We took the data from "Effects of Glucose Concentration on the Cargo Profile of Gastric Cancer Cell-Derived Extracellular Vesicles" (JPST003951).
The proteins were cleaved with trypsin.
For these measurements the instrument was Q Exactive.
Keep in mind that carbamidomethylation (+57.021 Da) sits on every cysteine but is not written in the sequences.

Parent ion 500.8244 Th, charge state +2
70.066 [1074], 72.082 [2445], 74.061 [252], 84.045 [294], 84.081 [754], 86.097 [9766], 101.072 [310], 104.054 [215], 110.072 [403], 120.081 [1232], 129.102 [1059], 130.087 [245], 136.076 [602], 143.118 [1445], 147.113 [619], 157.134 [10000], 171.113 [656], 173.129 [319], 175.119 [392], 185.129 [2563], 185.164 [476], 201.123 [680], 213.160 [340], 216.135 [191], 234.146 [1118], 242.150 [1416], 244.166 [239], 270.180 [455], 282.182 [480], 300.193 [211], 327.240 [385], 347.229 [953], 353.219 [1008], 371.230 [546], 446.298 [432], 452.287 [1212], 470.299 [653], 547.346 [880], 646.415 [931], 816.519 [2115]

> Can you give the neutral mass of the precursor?
The value is 999.634 Da, the product of (m/z − 1.00728) and 2.

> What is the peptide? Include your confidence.
AIGLVTVISK
Certainty: very strong, 99%
Other contenders: none close

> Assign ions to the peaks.
- 157.134: a2
- 86.097: imm. L/I
- 185.129: b2
- 72.082: imm. V
- 816.519: y8
- 143.118: int IG-28
- 242.150: b3
- 234.146: y2
- 129.102: y1-18
- 347.229: y3
- 646.415: y6
- 547.346: y5
- 84.081: imm. K-17
- 201.123: int VT
- 171.113: int IG
- 147.113: y1
- 371.230: int GLVT
- 282.182: int VTV-18
- 185.164: int LV-28
- 270.180: int GLV
- 446.298: y4
- 213.160: int LV
- 173.129: int VT-28
- 74.061: imm. T
- 130.087: y1-17
- 300.193: int VTV
- 216.135: y2-18

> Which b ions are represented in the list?
b2 and b3.

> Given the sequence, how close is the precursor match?
By calculation the m/z is 500.8237, which means an error of +1.4 ppm.